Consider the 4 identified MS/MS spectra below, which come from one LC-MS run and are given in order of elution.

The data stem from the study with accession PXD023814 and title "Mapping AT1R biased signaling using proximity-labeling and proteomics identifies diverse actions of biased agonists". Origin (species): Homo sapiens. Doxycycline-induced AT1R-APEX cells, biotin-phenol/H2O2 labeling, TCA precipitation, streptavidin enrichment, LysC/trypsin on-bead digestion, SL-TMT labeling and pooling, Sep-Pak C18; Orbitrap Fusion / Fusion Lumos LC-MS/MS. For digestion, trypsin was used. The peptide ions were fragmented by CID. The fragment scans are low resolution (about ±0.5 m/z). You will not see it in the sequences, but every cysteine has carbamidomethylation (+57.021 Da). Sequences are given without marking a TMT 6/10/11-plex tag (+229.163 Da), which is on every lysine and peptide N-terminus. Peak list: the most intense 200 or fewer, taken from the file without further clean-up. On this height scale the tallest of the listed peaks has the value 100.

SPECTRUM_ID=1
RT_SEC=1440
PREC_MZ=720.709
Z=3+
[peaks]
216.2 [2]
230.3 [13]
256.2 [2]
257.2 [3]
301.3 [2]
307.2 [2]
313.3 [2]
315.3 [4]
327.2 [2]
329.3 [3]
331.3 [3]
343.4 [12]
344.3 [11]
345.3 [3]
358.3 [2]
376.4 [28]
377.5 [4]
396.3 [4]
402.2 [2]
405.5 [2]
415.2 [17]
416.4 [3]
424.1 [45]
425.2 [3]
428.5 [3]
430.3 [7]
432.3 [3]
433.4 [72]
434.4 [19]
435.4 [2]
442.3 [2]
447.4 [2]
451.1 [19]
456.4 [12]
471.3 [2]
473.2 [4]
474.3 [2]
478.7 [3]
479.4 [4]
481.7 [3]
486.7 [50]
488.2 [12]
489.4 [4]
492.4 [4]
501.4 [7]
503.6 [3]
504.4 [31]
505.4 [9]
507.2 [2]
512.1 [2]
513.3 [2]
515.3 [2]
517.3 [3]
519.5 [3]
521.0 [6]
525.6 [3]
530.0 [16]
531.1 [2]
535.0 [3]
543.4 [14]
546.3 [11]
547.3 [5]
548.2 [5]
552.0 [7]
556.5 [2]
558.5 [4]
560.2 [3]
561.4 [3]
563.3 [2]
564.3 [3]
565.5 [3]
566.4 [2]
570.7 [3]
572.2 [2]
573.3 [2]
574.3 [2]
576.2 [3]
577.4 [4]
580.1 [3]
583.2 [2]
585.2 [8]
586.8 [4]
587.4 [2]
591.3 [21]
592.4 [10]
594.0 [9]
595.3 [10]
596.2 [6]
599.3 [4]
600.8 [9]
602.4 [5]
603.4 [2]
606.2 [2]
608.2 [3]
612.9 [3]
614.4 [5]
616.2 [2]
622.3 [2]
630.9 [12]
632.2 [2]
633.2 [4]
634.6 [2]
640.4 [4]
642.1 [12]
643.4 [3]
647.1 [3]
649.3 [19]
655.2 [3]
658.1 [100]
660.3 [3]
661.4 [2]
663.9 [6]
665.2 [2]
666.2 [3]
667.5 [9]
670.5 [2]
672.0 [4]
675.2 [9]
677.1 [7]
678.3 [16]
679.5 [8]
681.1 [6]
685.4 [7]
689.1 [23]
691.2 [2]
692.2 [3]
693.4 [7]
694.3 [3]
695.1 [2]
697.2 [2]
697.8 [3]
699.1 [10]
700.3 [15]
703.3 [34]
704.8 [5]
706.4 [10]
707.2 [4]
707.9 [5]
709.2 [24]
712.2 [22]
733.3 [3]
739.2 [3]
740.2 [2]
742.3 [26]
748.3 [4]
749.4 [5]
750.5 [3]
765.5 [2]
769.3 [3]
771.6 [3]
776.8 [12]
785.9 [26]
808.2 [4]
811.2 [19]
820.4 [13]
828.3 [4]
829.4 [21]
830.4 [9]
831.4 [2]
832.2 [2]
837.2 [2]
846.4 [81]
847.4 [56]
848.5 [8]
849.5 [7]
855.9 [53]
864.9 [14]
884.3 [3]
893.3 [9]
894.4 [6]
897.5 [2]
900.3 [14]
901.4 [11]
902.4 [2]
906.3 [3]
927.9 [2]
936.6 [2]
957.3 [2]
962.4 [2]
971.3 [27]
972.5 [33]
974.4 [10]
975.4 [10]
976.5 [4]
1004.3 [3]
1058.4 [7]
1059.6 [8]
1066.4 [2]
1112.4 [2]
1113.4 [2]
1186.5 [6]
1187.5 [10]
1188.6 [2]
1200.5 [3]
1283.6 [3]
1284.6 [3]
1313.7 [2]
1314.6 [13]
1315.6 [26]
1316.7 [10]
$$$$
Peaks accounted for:
ion	m/z
y1+	376.4
y2+	433.4
y3+	504.4
y4+	591.3
y5+	678.3
y6+	749.4
y7+	846.4
y7++	424.1
y8+	974.4
y8++	488.2
y10++	595.3
y11++	630.9
b3+	546.3
b4+	643.4
b7+	971.3
b8++	530.0
b9++	594.0
b10+	1314.6
b10++	658.1
b11++	706.4
b12++	742.3
b16++	893.3
y1+ M+1	377.5
y2+ M+1	434.4
y3+ M+1	505.4
b3+ M+1	547.3
y4+ M+1	592.4
y5+ M+1	679.5
y6+ M+1	750.5
y7+ M+1	847.4
Interpretation: NSDPWAASQQPASSAGK
Match confidence: confident
From protein: Epsin-2 (EPN2, O95208); Protein positions: 407-423

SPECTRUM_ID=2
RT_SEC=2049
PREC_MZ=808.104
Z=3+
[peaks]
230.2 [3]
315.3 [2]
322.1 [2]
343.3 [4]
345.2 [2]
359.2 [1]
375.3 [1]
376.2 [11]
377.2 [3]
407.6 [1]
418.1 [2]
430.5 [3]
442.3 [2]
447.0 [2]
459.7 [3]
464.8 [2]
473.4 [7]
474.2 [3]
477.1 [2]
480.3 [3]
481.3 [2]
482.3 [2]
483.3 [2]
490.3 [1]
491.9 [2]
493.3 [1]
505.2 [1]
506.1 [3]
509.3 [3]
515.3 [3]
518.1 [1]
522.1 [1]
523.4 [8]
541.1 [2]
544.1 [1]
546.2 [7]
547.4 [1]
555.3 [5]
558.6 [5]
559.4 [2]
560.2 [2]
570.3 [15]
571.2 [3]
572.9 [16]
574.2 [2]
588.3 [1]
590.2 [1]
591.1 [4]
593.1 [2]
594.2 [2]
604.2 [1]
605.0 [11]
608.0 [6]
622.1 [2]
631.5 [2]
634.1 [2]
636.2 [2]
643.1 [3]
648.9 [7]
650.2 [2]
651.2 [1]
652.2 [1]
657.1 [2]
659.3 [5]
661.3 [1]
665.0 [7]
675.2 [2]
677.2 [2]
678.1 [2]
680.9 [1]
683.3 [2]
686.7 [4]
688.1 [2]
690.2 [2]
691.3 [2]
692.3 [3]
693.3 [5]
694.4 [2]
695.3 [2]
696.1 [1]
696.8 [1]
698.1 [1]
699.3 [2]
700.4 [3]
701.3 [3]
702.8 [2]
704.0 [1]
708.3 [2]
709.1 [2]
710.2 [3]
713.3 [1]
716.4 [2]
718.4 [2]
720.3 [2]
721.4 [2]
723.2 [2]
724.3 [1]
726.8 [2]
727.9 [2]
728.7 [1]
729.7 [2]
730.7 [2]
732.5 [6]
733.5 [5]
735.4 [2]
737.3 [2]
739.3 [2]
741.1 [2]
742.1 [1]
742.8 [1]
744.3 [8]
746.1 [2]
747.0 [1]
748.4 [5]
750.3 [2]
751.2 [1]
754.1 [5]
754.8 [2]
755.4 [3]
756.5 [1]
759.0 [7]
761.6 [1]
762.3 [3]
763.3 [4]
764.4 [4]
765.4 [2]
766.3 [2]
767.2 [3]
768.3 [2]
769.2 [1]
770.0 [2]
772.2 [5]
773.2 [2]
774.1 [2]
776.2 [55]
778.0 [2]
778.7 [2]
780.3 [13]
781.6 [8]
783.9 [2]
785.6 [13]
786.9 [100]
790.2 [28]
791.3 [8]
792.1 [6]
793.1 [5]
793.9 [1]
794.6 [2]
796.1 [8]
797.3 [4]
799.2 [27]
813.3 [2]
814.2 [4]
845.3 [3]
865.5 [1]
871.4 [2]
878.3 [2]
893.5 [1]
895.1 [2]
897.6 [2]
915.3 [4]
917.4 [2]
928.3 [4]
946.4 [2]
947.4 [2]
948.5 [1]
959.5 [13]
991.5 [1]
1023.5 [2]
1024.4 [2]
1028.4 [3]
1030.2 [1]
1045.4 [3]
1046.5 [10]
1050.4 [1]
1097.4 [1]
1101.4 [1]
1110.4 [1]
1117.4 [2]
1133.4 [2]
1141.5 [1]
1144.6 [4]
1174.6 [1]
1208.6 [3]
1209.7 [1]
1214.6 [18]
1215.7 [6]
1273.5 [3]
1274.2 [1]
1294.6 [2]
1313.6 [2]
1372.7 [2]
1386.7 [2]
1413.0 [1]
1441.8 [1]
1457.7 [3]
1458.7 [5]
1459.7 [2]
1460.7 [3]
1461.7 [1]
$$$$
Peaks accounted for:
ion	m/z
y8+	959.5
y10+	1117.4
y11+	1214.6
y11++	608.0
b2+	473.4
b3+	570.3
b9+	1208.6
b9++	605.0
b2+ M+1	474.2
b3+ M+1	571.2
b9+ M+1	1209.7
y11+ M+1	1215.7
Interpretation: SRPPM[+15.9949]PVVVPSAPEVQETTR
Match confidence: confident
From protein: Neogenin (NEO1, Q92859); Protein positions: 1408-1427

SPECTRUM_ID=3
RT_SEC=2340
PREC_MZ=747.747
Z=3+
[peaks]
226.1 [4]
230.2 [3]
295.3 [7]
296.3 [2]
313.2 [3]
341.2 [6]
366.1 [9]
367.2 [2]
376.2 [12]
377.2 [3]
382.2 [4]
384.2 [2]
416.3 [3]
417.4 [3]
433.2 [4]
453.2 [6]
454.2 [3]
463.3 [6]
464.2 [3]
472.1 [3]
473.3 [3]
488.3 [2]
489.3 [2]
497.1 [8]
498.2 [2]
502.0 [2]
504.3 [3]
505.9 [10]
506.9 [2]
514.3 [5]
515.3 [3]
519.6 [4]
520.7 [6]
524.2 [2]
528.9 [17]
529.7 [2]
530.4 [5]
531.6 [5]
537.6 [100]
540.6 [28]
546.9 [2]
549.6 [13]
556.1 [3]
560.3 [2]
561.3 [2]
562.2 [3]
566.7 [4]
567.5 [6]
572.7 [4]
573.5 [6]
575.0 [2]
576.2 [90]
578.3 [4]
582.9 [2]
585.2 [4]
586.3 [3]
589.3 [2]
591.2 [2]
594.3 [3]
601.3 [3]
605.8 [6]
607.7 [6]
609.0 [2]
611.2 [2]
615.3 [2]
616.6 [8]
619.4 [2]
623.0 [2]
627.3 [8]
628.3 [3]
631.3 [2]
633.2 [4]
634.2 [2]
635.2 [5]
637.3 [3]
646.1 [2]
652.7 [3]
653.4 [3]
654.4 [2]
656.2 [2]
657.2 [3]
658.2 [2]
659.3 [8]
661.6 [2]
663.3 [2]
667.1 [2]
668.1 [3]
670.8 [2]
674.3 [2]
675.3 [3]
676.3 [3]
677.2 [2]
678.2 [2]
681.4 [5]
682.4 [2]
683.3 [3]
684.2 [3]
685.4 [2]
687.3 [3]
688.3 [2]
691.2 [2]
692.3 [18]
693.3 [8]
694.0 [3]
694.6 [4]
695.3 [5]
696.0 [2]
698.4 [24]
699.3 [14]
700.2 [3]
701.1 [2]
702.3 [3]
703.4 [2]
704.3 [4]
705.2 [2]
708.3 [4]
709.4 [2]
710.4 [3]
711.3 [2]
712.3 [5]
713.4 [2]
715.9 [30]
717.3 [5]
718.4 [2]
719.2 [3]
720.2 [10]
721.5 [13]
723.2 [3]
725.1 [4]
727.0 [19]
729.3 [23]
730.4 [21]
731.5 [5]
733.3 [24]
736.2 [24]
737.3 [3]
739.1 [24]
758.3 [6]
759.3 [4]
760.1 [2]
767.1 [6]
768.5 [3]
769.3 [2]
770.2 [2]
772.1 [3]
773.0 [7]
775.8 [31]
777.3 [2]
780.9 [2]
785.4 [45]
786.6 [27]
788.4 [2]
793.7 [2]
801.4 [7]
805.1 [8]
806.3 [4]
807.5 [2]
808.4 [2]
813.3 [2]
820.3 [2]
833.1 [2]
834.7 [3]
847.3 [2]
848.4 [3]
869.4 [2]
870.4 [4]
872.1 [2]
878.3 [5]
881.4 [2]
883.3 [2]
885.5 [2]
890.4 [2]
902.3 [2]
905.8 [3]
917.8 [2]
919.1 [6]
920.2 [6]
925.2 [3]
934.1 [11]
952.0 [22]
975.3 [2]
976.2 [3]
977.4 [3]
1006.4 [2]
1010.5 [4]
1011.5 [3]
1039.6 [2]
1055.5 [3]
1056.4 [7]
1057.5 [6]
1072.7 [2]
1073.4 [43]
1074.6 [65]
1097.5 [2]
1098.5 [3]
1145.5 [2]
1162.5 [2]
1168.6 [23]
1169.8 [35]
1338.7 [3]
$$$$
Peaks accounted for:
ion	m/z
y1+	376.2
y2+	463.3
y4+	692.3
y8+	1073.4
y8++	537.6
y12++	729.3
b3+	514.3
b4+	627.3
b5+	698.4
b6+	785.4
b8+	1010.5
b8++	505.9
b9+	1097.5
b9++	549.6
b10+	1168.6
b14++	775.8
b10-H2O++	576.2
y1+ M+1	377.2
b4+ M+1	628.3
y4+ M+1	693.3
b5+ M+1	699.3
b8+ M+1	1011.5
Interpretation: NGILASPQSAPGNLDNSK
Match confidence: confident

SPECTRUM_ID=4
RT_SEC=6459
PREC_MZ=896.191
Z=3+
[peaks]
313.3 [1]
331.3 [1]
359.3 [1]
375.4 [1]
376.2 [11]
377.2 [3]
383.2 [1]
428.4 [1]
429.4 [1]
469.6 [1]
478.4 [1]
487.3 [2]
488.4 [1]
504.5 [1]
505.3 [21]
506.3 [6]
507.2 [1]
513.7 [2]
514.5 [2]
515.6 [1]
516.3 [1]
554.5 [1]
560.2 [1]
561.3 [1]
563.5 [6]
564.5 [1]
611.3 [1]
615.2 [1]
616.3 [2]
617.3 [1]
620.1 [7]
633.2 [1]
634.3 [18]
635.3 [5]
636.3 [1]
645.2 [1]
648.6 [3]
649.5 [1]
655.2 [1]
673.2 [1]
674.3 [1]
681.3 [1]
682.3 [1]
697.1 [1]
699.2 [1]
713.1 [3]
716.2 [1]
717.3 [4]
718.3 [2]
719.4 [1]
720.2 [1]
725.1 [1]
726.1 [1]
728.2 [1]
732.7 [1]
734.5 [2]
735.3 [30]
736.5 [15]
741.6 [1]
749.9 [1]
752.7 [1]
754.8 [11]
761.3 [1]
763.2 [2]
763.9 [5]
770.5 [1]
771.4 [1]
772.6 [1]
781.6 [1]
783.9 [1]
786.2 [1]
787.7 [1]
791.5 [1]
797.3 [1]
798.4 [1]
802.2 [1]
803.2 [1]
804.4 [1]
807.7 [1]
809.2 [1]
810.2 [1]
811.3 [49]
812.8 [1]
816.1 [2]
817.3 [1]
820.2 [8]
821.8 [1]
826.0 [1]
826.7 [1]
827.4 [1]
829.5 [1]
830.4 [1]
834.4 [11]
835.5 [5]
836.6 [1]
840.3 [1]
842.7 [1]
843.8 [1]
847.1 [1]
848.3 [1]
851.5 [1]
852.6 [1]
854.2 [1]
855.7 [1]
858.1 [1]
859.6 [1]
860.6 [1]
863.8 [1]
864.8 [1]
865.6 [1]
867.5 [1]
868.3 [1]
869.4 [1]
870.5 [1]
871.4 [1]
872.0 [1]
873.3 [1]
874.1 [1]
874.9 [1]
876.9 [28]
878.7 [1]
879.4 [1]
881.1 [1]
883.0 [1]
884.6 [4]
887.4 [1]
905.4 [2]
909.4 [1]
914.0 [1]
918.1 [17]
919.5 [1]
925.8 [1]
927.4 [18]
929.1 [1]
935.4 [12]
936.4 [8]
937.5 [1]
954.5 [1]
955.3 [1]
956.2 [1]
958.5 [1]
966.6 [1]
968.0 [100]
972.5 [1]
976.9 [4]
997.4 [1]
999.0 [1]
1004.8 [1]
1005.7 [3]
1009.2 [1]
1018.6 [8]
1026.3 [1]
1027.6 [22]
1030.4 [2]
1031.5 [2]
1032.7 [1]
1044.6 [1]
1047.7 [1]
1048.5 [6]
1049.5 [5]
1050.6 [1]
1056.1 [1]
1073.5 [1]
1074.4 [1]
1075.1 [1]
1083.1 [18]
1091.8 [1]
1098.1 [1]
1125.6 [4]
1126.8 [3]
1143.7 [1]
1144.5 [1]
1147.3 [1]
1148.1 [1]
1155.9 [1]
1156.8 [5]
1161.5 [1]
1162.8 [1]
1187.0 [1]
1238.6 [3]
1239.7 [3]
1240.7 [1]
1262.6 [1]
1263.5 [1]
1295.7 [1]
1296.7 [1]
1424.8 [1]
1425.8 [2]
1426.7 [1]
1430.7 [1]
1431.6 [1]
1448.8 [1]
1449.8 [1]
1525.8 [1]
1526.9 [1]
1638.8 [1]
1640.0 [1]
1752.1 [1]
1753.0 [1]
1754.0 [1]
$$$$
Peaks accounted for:
ion	m/z
y1+	376.2
y2+	505.3
y3+	634.3
y4+	735.3
y5+	834.4
y6+	935.4
y7+	1048.5
b9+	1125.6
b9++	563.5
b10+	1238.6
b10++	620.1
b11++	648.6
b12++	713.1
b13++	763.9
b14++	820.2
b15++	876.9
b16++	927.4
y4-H2O+	717.3
y7-NH3+	1031.5
b14-H2O++	811.3
b16-H2O++	918.1
b17-H2O++	968.0
b13-H2O++ or b13-NH3++	754.8
b18-H2O++ or b18-NH3++	1018.6
b19-H2O++ or b19-NH3++	1083.1
y1+ M+1	377.2
y2+ M+1	506.3
y3+ M+1	635.3
y4-H2O+ M+1	718.3
y4+ M+1	736.5
y5+ M+1	835.5
y6+ M+1	936.4
y7-NH3+ M+1	1032.7
y7+ M+1	1049.5
b9+ M+1	1126.8
Interpretation: VVSPLTEAVLGETLLTVTEEK
Match confidence: confident
From protein: Transmembrane protein 132E (TMEM132E, Q6IEE7); Protein positions: 660-680